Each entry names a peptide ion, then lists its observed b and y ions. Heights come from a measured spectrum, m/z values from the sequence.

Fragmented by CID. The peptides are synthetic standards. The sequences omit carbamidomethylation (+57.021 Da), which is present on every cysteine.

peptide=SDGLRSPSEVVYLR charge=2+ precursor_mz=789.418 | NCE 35
260.088 1 b3
288.203 1 y2
357.182 1 b7 2+
373.172 1 b4
400.698 1 b8 2+
433.243 1 y7 2+
451.266 1 y3
465.220 1 b9 2+
481.769 1 y8 2+
514.754 1 b10 2+
525.285 1 y9 2+
529.273 2 b5
550.335 1 y4
564.288 1 b11 2+
603.336 1 y10 2+
616.305 1 b6
645.820 1 b12 2+
649.403 4 y5
659.878 1 y11 2+
688.388 100 y12 2+
702.362 1 b13 2+
713.358 1 b7
745.902 1 y13 2+
778.446 1 y6
800.390 1 b8
865.478 1 y7
929.432 3 b9
962.531 6 y8
1028.501 1 b10
1049.563 7 y9
1127.569 3 b11
1205.664 1 y10
1290.632 2 b12
1375.769 1 y12
1403.717 2 b13
1490.796 1 y13

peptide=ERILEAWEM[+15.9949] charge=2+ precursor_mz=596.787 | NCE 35
166.053 1 y1
286.151 7 b2
295.096 47 y2
356.703 1 b6 2+
399.235 6 b3
449.743 2 b7 2+
481.175 77 y3
512.319 44 b4
514.264 9 b8 2+
532.266 2 y8 2+
552.212 70 y4
641.362 71 b5
681.255 31 y5
712.399 75 b6
794.339 7 y6
898.478 100 b7
907.423 9 y7
1027.521 69 b8
1063.524 1 y8

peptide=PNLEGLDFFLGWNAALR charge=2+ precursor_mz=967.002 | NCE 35
288.203 1 y2
325.187 8 b3
359.240 4 y3
430.277 11 y4
454.230 14 b4
511.251 10 b5
524.290 17 y9 2+
544.320 33 y5
624.335 18 b6
655.338 4 y11 2+
730.399 32 y6
739.362 37 b7
740.391 13 y13 2+
787.421 100 y7
861.454 9 y15 2+
886.430 17 b8
900.505 62 y8
918.476 2 y16 2+
1033.499 11 b9
1047.573 42 y9
1146.583 25 b10
1194.642 47 y10
1203.604 4 b11
1309.669 49 y11
1389.684 7 b12
1422.753 9 y12
1479.774 40 y13
1503.727 3 b13
1574.764 3 b14
1608.817 5 y14
1645.801 3 b15
1721.901 5 y15
1758.885 8 b16

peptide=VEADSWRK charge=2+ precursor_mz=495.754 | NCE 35
147.113 1 y1
229.118 35 b2
288.666 9 y4 2+
300.155 6 b3
303.214 4 y2
346.180 2 y5 2+
381.698 100 y6 2+
415.182 15 b4
422.701 2 b7 2+
446.220 46 y7 2+
489.293 8 y3
502.214 1 b5
576.325 41 y4
688.294 1 b6
691.352 25 y5
762.389 89 y6
844.395 9 b7
891.432 7 y7

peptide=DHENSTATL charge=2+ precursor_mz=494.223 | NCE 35
233.150 62 y2
253.093 4 b2
292.109 1 b5 2+
304.187 6 y3
378.151 2 b7 2+
382.136 2 b3
405.234 9 y4
428.675 95 b8 2+
583.211 6 b5
606.309 2 y6
684.258 11 b6
735.352 3 y7
755.295 100 b7
856.343 62 b8

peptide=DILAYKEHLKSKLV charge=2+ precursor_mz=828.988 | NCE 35
229.118 1 b2
231.170 1 y2
342.202 8 b3
359.265 3 y3
413.239 7 b4
417.224 1 b7 2+
446.297 4 y4
477.293 1 y8 2+
485.753 2 b8 2+
541.340 2 y9 2+
542.295 1 b9 2+
574.392 7 y5
576.303 3 b5
606.343 7 b10 2+
622.872 3 y10 2+
649.859 4 b11 2+
658.390 21 y11 2+
687.476 5 y6
704.398 4 b6
713.906 59 b12 2+
714.932 9 y12 2+
770.448 100 b13 2+
771.474 33 y13 2+
824.535 1 y7
833.440 2 b7
953.578 8 y8
970.499 8 b8
1081.673 8 y9
1083.583 19 b9
1211.678 13 b10
1244.736 7 y10
1298.710 3 b11
1315.773 4 y11
1426.805 1 b12
1428.857 1 y12

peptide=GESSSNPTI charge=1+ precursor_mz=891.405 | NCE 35
274.103 3 b3
330.202 83 y3
361.135 2 b4
444.245 37 y4
448.167 3 b5
531.277 10 y5
562.210 100 b6
618.309 15 y6
659.263 21 b7
705.341 70 y7
760.311 82 b8
834.384 1 y8

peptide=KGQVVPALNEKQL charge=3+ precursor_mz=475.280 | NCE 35
186.124 1 b2
207.129 1 b4 2+
256.663 11 b5 2+
259.153 1 y4 2+
260.160 2 y2
305.190 6 b6 2+
314.182 1 b3
316.174 15 y5 2+
340.708 11 b7 2+
372.716 11 y6 2+
388.255 9 y3
397.250 28 b8 2+
413.251 10 b4
454.272 14 b9 2+
456.761 26 y8 2+
506.295 2 y9 2+
512.319 33 b5
517.298 10 y4
518.793 10 b10 2+
555.830 1 y10 2+
582.840 11 b11 2+
609.372 1 b6
631.341 39 y5
646.870 100 b12 2+
680.409 39 b7
744.425 3 y6
793.493 11 b8
815.462 1 y7
907.536 1 b9
912.515 5 y8
1011.583 1 y9
1036.579 1 b10
1164.674 2 b11

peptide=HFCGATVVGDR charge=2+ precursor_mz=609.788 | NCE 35
175.119 3 y1
273.156 1 y5 2+
285.135 32 b2
290.146 24 y2
347.167 1 y3
359.198 2 y7 2+
387.174 3 b7 2+
445.165 22 b3
446.236 3 y4
465.219 3 b9 2+
467.724 9 y9 2+
502.187 13 b4
541.258 16 y10 2+
545.304 23 y5
573.224 74 b5
717.389 3 y7
773.340 2 b7
774.410 9 y8
872.408 6 b8
929.430 100 b9
934.441 53 y9
1044.457 7 b10
1081.510 32 y10

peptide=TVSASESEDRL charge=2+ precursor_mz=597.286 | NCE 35
201.123 23 b2
288.155 8 b3
288.203 8 y2
310.156 1 y5 2+
359.193 4 b4
403.230 10 y3
418.193 3 y7 2+
446.225 3 b5
497.228 18 y9 2+
531.739 52 b10 2+
532.273 52 y4
575.267 9 b6
619.305 20 y5
662.299 1 b7
748.347 9 y6
791.342 4 b8
835.379 28 y7
906.369 12 b9
906.416 12 y8
993.448 100 y9
1062.470 2 b10